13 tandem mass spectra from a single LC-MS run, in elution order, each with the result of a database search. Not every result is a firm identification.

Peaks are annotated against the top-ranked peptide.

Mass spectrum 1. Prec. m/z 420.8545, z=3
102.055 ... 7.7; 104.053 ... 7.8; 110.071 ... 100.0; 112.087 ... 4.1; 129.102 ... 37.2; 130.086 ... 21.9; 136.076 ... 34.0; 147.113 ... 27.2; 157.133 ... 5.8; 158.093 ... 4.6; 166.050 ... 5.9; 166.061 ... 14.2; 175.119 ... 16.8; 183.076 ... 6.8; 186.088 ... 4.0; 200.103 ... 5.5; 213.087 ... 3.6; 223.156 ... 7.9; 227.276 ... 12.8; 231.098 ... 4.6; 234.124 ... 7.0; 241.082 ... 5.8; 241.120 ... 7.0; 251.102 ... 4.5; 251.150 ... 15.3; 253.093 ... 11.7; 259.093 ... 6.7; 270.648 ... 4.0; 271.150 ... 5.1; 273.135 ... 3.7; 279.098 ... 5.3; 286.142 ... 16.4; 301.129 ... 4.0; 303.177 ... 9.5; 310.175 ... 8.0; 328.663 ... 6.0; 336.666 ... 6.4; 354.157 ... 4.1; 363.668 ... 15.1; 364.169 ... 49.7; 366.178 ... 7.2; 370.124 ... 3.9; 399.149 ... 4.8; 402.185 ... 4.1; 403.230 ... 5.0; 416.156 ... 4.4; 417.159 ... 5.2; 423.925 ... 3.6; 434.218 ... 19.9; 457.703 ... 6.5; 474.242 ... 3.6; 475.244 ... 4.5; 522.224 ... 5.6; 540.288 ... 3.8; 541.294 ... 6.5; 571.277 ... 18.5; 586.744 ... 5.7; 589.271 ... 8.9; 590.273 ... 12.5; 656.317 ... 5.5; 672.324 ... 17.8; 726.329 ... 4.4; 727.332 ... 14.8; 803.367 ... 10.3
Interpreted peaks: 110.071: H immonium | 434.218: y3 | 571.277: y4 | 672.324: y5 | 175.119: y1 | 286.142: y4^2 | 803.367: y6 | 303.177: y2 | 104.053: M immonium | 102.055: E immonium | 183.076: b2-17 | 457.703: y7-18^2 | 336.666: y5^2 | 586.744: y9-17^2 | 522.224: y8-18^2 | 200.103: b2 | 158.093: y1-17 | 402.185: y6^2 | 112.087: R-17 immonium
Candidate sequences:
1. AQEEMTHMQR (99%)
Monoisotopic mass: 1259.5387 Da
Observed mass: 1259.542 Da
Cleavage: one end was not made by the enzyme
Stretches of unproven order: A1-Q2

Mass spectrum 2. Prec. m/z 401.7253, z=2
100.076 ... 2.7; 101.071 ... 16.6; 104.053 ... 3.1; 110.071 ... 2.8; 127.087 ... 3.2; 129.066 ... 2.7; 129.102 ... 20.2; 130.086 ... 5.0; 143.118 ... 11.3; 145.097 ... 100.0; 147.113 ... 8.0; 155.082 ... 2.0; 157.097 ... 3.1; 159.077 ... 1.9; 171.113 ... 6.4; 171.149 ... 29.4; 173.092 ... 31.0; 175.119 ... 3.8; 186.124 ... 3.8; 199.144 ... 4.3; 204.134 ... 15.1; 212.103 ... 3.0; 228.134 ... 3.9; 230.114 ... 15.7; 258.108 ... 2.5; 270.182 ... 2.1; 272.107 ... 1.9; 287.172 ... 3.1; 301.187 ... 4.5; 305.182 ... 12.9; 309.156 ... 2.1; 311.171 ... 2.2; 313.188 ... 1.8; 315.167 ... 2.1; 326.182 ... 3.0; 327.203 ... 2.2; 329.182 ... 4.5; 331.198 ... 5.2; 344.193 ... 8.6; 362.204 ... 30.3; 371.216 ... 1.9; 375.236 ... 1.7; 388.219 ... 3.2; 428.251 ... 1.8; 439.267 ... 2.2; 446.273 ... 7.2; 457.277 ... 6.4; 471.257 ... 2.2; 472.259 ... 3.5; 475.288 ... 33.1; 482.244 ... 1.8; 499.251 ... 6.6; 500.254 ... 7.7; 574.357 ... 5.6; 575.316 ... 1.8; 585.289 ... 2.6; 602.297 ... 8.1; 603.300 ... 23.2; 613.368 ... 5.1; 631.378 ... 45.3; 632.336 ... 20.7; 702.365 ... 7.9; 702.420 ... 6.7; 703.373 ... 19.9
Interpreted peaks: 632.336: y6 | 703.373: y7 | 143.118: a2 | 446.273: y4 | 171.113: b2 | 228.134: b3 | 175.119: y1 | 575.316: y5 | 375.236: y3
Candidate sequences:
1. VAGEALSR (90%)
Monoisotopic mass: 801.4345 Da
Observed mass: 801.436 Da
Stretches of unproven order: L6-S7

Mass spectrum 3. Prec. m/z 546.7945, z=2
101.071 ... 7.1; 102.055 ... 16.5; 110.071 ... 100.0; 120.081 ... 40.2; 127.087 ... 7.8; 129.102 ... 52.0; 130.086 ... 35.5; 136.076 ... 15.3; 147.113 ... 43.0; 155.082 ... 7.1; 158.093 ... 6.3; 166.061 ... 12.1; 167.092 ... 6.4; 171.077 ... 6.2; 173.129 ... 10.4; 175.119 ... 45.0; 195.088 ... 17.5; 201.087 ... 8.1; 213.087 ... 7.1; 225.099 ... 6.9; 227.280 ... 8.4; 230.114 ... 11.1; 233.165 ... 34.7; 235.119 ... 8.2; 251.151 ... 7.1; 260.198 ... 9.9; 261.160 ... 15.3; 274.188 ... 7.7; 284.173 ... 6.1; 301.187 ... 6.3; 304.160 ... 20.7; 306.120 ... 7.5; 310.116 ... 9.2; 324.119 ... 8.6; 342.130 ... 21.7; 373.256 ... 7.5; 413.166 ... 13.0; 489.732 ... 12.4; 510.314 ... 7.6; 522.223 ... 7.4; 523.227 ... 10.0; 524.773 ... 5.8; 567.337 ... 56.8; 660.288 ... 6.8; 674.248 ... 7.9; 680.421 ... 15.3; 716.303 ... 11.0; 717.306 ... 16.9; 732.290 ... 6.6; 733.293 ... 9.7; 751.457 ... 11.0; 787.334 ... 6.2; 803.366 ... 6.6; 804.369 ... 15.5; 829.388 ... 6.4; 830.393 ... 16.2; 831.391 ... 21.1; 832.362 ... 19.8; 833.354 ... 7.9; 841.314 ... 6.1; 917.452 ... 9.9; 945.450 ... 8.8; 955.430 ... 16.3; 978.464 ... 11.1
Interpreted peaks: 110.071: H immonium | 567.337: y5 | 175.119: y1 | 342.130: b3 | 102.055: a1 | 680.421: y6 | 413.166: b4 | 751.457: y7 | 324.119: b3-18 | 274.188: y2 | 510.314: y4 | 373.256: y3 | 213.087: b2 | 158.093: y1-17 | 284.173: y5^2
Candidate sequences:
1. ET(-18.01)EAIGHVVR (40%)
2. ETE(-18.01)AIGHVVR (30%)
3. E(-18.01)TEAIGHVVR (20%)
Observed mass: 1091.574 Da

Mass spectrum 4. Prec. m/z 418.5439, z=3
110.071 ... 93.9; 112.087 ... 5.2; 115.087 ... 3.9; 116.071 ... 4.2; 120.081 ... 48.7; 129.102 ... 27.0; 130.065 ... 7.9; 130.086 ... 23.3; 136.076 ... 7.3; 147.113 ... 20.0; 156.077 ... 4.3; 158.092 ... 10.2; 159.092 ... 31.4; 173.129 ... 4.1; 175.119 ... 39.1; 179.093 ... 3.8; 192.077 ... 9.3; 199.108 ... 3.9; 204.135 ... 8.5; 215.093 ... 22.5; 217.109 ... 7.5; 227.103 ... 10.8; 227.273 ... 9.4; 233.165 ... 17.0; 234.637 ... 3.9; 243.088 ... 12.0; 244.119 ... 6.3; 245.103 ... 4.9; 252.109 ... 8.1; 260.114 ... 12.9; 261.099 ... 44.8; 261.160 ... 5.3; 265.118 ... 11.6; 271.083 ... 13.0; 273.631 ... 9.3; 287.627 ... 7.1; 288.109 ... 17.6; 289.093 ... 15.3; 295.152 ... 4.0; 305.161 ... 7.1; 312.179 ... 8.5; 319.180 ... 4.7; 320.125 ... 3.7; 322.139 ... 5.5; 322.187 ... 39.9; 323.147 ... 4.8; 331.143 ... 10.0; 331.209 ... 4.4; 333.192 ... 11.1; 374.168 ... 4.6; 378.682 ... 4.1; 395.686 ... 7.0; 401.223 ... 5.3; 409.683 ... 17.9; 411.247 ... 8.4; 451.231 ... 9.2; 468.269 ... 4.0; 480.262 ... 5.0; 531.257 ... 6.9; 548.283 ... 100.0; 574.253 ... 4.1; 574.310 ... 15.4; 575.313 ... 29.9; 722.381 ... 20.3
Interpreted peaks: 110.071: H immonium | 120.081: F immonium | 159.092: W immonium | 129.102: y1-18 | 130.086: y1-17 | 147.113: y1 | 333.192: y2 | 331.143: b7^2 | 252.109: b3 | 287.627: b6^2 | 322.139: b7-18^2 | 480.262: y3 | 323.147: b4 | 378.682: b8-18^2 | 574.253: b6 | 295.152: a4
Candidate sequences:
1. GGHANHSLFWK (85%)
Monoisotopic mass: 1252.6101 Da
Observed mass: 1252.610 Da
Cleavage: one end was not made by the enzyme
Stretches of unproven order: G1-H3, N5-H6

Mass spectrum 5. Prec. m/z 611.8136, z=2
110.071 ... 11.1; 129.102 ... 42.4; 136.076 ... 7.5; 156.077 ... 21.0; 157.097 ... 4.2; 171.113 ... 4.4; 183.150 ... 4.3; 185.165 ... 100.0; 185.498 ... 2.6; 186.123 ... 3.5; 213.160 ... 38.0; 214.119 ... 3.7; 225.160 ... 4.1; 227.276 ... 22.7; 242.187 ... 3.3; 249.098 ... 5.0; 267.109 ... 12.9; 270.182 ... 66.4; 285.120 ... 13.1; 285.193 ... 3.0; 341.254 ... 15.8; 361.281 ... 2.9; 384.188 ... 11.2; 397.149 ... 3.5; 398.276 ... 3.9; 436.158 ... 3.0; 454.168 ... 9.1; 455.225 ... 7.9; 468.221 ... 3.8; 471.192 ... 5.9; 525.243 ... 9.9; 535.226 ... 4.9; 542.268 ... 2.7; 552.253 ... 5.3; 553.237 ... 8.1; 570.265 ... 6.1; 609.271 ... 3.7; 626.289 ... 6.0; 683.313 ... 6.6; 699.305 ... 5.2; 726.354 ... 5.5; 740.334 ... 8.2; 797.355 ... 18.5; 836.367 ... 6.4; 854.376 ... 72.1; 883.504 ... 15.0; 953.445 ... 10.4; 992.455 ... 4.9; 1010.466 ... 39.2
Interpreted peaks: 185.165: a2 | 854.376: y10 | 270.182: b3 | 129.102: internal GV-28 | 1010.466: y12 | 213.160: b2 | 156.077: y1 | 797.355: y9 | 285.120: y2 | 267.109: y2-18 | 384.188: y3 | 110.071: H immonium | 953.445: y11 | 740.334: y8 | 455.225: y4 | 683.313: y7 | 836.367: y10-18 | 626.289: y6 | 992.455: y12-18 | 171.113: internal IG | 157.097: internal GV | 468.221: y11-18^2 | 214.119: internal GVG | 242.187: a3
Candidate sequences:
1. VIGVGGGGGNAVEH (99%)
Monoisotopic mass: 1221.6102 Da
Observed mass: 1221.613 Da
Cleavage: one end was not made by the enzyme
Stretches of unproven order: V1-I2, G9-N10

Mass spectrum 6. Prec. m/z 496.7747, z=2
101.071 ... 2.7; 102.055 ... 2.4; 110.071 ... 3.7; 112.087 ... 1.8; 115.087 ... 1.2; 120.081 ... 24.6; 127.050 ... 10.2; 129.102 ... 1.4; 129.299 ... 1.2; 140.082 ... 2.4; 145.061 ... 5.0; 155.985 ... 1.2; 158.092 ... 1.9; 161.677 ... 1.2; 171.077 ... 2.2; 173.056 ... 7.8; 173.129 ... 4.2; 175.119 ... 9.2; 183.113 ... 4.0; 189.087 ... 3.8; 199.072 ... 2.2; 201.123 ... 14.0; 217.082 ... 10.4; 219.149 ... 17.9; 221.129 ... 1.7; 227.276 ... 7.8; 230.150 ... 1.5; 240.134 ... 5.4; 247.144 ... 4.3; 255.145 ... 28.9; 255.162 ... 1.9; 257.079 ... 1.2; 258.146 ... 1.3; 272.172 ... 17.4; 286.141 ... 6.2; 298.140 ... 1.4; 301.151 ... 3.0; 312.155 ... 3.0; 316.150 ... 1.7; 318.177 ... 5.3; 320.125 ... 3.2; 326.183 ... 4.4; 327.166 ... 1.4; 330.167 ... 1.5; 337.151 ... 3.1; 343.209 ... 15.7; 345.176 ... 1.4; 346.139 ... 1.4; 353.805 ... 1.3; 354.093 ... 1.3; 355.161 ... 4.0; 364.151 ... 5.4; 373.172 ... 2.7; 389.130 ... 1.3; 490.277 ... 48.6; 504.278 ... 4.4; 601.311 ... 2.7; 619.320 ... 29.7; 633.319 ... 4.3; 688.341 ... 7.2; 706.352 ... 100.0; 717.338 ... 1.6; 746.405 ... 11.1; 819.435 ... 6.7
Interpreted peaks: 120.081: F immonium | 219.149: a2 | 746.405: y7 | 318.177: y3 | 504.278: y5 | 633.319: y6 | 247.144: b2 | 301.151: y3-17 | 102.055: E immonium | 129.102: y1-18
Candidate sequences:
1. FVLESVNGK (75%)
Observed mass: 991.535 Da

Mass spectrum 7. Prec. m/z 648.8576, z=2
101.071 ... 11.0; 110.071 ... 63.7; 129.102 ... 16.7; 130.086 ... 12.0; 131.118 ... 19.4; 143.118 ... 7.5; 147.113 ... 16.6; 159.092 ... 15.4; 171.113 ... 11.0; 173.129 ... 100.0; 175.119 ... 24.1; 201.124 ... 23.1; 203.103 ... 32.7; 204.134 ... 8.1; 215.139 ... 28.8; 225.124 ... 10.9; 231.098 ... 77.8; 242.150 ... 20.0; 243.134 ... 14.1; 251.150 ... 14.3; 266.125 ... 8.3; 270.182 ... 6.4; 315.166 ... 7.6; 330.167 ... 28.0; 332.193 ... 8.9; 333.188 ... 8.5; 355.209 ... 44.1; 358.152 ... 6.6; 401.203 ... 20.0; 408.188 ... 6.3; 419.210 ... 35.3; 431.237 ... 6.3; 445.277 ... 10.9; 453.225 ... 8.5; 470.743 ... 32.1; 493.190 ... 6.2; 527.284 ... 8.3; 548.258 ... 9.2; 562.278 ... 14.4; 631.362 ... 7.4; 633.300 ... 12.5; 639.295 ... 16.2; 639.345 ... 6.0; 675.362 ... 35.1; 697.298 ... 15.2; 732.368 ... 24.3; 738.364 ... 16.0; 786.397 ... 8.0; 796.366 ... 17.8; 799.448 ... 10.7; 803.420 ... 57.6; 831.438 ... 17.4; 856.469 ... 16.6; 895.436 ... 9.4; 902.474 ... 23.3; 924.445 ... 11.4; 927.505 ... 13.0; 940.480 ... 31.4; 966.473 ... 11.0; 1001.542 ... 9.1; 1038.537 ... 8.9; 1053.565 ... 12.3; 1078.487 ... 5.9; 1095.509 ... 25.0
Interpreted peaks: 242.150: b2 | 129.102: y1-18 | 147.113: y1 | 856.469: y8 | 159.092: W immonium | 927.505: y9 | 130.086: y1-17 | 101.071: Q immonium | 445.277: y4 | 225.124: b2-17 | 799.448: y7 | 332.193: y3 | 1038.537: y10-17 | 204.134: y2 | 315.166: y3-17 | 631.362: y5
Candidate sequences:
1. LQQAGPAWIQGK (90%)
Monoisotopic mass: 1295.6986 Da
Observed mass: 1295.701 Da
Stretches of unproven order: L1-Q2, P6-A7

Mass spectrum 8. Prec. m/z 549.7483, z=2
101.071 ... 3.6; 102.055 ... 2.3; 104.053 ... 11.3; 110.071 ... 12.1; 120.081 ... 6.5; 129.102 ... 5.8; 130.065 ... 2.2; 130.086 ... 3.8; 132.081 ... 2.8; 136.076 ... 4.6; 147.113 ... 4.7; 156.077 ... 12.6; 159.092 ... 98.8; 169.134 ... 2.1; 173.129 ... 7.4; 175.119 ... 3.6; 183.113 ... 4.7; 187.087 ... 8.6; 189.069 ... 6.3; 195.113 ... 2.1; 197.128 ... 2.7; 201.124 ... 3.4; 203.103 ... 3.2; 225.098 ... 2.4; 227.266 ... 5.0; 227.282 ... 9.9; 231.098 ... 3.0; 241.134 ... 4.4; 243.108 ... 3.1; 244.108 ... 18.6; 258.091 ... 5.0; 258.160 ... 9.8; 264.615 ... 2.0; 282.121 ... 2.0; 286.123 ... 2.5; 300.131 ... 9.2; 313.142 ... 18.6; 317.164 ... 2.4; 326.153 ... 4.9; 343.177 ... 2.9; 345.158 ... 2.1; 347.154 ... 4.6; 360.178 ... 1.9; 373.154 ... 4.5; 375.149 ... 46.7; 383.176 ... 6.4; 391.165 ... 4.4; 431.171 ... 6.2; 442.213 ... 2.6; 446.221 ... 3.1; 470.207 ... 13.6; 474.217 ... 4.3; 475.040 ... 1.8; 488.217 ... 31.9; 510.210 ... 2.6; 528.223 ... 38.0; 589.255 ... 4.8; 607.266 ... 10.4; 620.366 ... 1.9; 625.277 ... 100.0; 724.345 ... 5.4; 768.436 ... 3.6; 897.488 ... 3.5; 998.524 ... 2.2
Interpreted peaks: 625.277: y6 | 159.092: W immonium | 375.149: b3 | 528.223: y5 | 244.108: internal GW | 313.142: y6^2 | 470.207: internal PPMGS | 156.077: y1 | 110.071: H immonium | 104.053: M immonium | 607.266: y6-18 | 300.131: y3 | 383.176: internal PPMG | 189.069: b2 | 431.171: y4 | 724.345: y7 | 326.153: internal PPM | 347.154: a3 | 373.154: internal PMGS | 474.217: b4 | 243.108: y2 | 446.221: a4 | 343.177: internal GWV | 197.128: internal VP | 510.210: y5-18 | 286.123: internal PMG | 225.098: y2-18 | 169.134: internal VP-28 | 195.113: internal PP | 282.121: y3-18 | 264.615: y5^2
Candidate sequences:
1. MGWVPPMGSH (99%)
Monoisotopic mass: 1097.4787 Da
Observed mass: 1097.482 Da
Cleavage: one end was not made by the enzyme
Stretches of unproven order: M1-G2

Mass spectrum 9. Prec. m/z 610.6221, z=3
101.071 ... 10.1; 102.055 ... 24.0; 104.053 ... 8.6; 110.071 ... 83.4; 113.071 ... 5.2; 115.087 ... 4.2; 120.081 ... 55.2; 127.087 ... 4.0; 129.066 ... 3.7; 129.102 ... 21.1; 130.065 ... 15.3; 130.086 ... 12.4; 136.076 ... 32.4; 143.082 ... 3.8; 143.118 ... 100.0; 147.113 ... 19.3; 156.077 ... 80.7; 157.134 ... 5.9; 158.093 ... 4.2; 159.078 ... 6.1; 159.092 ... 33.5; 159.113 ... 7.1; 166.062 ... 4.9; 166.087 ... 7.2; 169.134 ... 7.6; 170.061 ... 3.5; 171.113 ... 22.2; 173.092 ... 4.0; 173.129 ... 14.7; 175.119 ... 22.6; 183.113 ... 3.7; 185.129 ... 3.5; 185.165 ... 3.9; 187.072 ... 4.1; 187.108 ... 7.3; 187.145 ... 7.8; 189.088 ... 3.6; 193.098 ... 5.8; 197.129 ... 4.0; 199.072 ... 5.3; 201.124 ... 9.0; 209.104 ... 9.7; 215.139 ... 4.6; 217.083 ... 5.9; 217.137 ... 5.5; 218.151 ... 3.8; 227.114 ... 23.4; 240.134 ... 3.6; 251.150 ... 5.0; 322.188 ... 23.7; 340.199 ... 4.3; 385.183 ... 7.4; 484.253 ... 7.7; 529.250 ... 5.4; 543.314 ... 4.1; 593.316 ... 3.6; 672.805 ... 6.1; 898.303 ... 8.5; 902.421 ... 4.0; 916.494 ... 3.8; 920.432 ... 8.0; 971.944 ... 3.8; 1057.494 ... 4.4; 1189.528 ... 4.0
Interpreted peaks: 143.118: a2 | 110.071: H immonium | 156.077: y1 | 136.076: Y immonium | 102.055: E immonium | 322.188: y3-18 | 227.114: y2 | 171.113: b2 | 173.129: internal VT-28 | 101.071: Q immonium | 209.104: y2-18 | 201.124: internal VT | 104.053: M immonium | 920.432: y8 | 187.108: internal SV | 159.113: internal SV-28 | 672.805: y12^2 | 159.078: internal DA-28 | 157.134: internal LA-28 | 217.083: internal ES | 529.250: y9^2 | 199.072: internal ES-18 | 1057.494: y9 | 340.199: y3 | 187.072: internal DA | 902.421: y8-18 | 183.113: internal VT-18 | 189.088: internal ES-28 | 185.129: internal LA
Candidate sequences:
1. GIESVTDAHGYQTMLAH (90%)
Monoisotopic mass: 1828.8414 Da
Observed mass: 1828.844 Da
Cleavage: one end was not made by the enzyme
Stretches of unproven order: G1-I2, E3-V5, T6-A8, G10-M14

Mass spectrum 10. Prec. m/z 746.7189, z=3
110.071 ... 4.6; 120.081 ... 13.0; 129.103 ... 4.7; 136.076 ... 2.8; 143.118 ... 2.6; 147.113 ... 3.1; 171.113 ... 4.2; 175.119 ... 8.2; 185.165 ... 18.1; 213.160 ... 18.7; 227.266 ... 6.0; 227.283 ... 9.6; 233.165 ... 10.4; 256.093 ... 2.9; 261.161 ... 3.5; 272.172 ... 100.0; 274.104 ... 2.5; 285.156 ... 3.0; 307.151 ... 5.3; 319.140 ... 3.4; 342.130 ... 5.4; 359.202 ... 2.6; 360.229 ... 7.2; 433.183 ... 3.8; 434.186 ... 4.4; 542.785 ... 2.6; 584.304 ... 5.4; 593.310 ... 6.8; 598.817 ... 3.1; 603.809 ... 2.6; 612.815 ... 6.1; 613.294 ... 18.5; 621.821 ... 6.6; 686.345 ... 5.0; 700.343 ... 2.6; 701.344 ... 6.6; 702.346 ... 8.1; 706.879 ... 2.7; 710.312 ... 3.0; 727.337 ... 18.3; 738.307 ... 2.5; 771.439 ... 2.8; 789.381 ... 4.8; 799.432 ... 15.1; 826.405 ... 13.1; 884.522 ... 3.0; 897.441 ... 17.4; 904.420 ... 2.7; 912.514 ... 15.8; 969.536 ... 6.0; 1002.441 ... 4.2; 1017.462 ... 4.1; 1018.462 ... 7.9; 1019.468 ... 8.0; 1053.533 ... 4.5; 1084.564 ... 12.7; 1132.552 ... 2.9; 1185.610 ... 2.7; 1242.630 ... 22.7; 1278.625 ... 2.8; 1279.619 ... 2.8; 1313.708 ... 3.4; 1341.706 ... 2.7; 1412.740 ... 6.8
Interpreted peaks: 272.172: y2 | 1242.630: b12 | 613.294: y5 | 727.337: y6 | 897.441: y8 | 912.514: b8 | 799.432: b7 | 826.405: y7 | 1084.564: b10 | 175.119: y1 | 1412.740: b14 | 593.310: b11^2 | 621.821: b12^2 | 612.815: b12-18^2 | 969.536: b9 | 584.304: b11-18^2 | 342.130: internal PED | 307.151: y5^2 | 686.345: b6 | 1053.533: y10 | 171.113: internal LG | 1313.708: a13 | 285.156: internal AVN | 710.312: y6-17 | 884.522: a8 | 256.093: internal GDT-18 | 771.439: a7 | 706.879: b14^2 | 1185.610: b11 | 1341.706: b13 | 542.785: b10^2 | 359.202: b3 | 143.118: internal LG-28 | 274.104: internal GDT
Candidate sequences:
1. TTRPETLLGDTGVAVNPEDPR (99%)
Monoisotopic mass: 2237.1288 Da
Observed mass: 2237.135 Da
Cleavage: one end was not made by the enzyme
Stretches of unproven order: T1-R3, P4-T6, P17-D19

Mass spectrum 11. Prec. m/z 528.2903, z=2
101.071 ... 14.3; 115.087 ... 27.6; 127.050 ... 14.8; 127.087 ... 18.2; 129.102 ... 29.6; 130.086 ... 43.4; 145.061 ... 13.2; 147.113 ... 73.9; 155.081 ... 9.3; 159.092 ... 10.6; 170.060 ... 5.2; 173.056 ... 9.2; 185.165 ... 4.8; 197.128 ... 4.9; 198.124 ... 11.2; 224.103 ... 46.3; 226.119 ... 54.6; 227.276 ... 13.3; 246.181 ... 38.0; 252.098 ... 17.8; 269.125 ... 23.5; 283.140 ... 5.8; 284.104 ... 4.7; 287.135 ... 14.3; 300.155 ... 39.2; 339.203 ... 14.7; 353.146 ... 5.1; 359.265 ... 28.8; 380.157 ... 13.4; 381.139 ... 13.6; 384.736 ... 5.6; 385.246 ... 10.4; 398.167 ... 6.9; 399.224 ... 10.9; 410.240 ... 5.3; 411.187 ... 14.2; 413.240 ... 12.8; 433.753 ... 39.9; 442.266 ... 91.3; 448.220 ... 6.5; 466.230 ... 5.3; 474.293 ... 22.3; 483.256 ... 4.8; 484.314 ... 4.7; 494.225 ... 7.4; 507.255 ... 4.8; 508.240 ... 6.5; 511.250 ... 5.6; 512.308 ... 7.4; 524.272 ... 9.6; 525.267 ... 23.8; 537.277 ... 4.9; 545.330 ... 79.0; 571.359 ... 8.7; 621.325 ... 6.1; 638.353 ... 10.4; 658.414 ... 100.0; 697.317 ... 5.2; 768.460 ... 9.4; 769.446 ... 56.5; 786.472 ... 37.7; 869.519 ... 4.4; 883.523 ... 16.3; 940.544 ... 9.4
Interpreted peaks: 658.414: y6 | 442.266: y8^2 | 545.330: y5 | 147.113: y1 | 769.446: y7-17 | 226.119: internal PQ | 130.086: y1-17 | 433.753: y8-17^2 | 300.155: internal LAD | 246.181: y2 | 786.472: y7 | 129.102: y1-18 | 359.265: y3 | 525.267: internal PQLAD | 474.293: y4 | 127.087: internal GP-28 | 252.098: b3-18 | 883.523: y8 | 339.203: internal PQL | 101.071: Q immonium | 381.139: b4-17 | 380.157: b4-18 | 145.061: a2 | 413.240: internal LADL | 198.124: internal PQ-28 | 399.224: internal ADLV | 638.353: internal PQLADL | 940.544: y9 | 768.460: y7-18 | 155.081: internal GP | 173.056: b2 | 494.225: b5-17 | 398.167: b4 | 283.140: internal GPQ | 511.250: b5 | 384.736: y7-18^2 | 410.240: internal PQLA | 697.317: b7 | 483.256: a5
Candidate sequences:
1. N(+0.98)GPQLADLVK (99%)
Monoisotopic mass: 1054.5659 Da
Observed mass: 1054.566 Da
Stretches of unproven order: none

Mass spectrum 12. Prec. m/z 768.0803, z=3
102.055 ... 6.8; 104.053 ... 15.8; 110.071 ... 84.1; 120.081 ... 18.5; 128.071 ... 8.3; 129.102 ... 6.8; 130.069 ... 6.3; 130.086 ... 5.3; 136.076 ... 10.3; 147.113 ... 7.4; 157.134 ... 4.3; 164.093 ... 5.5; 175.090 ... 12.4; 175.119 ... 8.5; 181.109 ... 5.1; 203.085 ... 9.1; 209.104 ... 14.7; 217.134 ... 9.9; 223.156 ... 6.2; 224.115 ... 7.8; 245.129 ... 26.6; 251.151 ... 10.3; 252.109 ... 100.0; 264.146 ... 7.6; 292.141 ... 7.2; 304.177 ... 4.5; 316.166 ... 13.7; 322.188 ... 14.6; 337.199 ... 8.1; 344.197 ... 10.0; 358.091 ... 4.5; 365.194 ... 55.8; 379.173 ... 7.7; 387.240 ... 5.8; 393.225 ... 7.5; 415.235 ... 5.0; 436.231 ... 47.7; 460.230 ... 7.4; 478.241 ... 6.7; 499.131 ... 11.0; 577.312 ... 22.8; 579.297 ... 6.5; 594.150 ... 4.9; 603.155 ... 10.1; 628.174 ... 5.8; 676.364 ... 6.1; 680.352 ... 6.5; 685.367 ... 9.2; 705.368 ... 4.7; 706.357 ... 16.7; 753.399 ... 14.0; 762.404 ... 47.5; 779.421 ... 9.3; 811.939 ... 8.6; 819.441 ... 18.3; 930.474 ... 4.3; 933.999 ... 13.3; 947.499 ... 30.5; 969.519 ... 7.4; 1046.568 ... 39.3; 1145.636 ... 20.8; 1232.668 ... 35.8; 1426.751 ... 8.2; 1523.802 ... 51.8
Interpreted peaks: 252.109: b2 | 110.071: H immonium | 365.194: b3 | 1523.802: y14 | 436.231: b4 | 762.404: y14^2 | 1046.568: y9 | 1232.668: y11 | 947.499: y8 | 245.129: internal PF | 577.312: y5 | 1145.636: y10 | 120.081: F immonium | 819.441: y7 | 706.357: y6 | 104.053: M immonium | 322.188: internal HLA | 753.399: y14-18^2 | 316.166: internal APF | 933.999: y17^2 | 251.151: internal HL | 344.197: internal PFV | 217.134: internal PF-28 | 779.421: b7 | 685.367: y12^2 | 811.939: y15^2 | 175.119: y1 | 1426.751: y13 | 337.199: a3 | 224.115: a2 | 379.173: internal PGHS | 969.519: y18^2 | 292.141: internal PGH | 102.055: E immonium | 478.241: internal PGHSV | 579.297: b11^2 | 680.352: b6 | 223.156: internal HL-28 | 676.364: y12-18^2 | 415.235: internal APFV | 705.368: y13-17^2 | 930.474: y8-17
Candidate sequences:
1. (+43.01)-AHLAPFVPGHSVVQIEGMLTR (85%)
Monoisotopic mass: 2301.2052 Da
Observed mass: 2301.219 Da
Stretches of unproven order: A1-H2, P5-F6, G17-T20

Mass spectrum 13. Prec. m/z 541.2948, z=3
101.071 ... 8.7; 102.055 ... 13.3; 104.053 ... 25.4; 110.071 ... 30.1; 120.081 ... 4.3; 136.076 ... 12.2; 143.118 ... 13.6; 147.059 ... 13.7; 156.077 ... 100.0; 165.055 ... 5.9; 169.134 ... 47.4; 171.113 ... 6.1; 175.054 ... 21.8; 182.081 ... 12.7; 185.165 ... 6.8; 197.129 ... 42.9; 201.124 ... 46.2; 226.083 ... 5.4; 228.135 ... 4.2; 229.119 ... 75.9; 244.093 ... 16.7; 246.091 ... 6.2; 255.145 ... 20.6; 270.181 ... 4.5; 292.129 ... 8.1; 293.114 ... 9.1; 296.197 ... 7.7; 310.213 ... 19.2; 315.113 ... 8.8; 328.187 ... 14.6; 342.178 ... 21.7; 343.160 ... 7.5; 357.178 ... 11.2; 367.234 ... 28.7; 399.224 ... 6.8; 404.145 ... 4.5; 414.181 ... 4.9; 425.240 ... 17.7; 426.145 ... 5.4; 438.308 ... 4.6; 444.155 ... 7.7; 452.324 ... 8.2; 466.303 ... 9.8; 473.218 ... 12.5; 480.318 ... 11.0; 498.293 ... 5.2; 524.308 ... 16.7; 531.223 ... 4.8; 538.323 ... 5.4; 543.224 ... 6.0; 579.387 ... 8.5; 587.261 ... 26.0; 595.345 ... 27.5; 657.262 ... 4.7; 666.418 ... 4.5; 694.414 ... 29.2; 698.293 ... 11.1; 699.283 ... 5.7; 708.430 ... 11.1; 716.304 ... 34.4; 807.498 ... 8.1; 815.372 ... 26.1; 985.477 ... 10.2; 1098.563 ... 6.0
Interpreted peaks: 156.077: y1 | 229.119: b2 | 169.134: internal VP-28 | 201.124: a2 | 197.129: internal VP | 716.304: y6 | 110.071: H immonium | 694.414: b7 | 367.234: internal PVLG | 815.372: y7 | 587.261: y5 | 104.053: M immonium | 342.178: y3 | 255.145: y2 | 310.213: internal PVL | 425.240: b4 | 524.308: b5 | 244.093: internal EN | 328.187: b3 | 143.118: internal LG-28 | 102.055: E immonium | 473.218: y4 | 698.293: y6-18 | 480.318: internal PVLGI | 985.477: y9 | 579.387: internal PVLGIV | 807.498: b8 | 296.197: internal VPV | 343.160: internal VEN | 399.224: internal GIVE | 246.091: internal NM | 171.113: internal LG | 1098.563: y10 | 699.283: y6-17 | 226.083: internal EN-18 | 666.418: a7 | 270.181: internal VLG
Candidate sequences:
1. VEVPVLGIVENMSVH (99%)
Monoisotopic mass: 1620.8545 Da
Observed mass: 1620.863 Da
Cleavage: one end was not made by the enzyme
Stretches of unproven order: V1-E2

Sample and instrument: Protein digestion was performed with trypsin. The fragments were produced by HCD.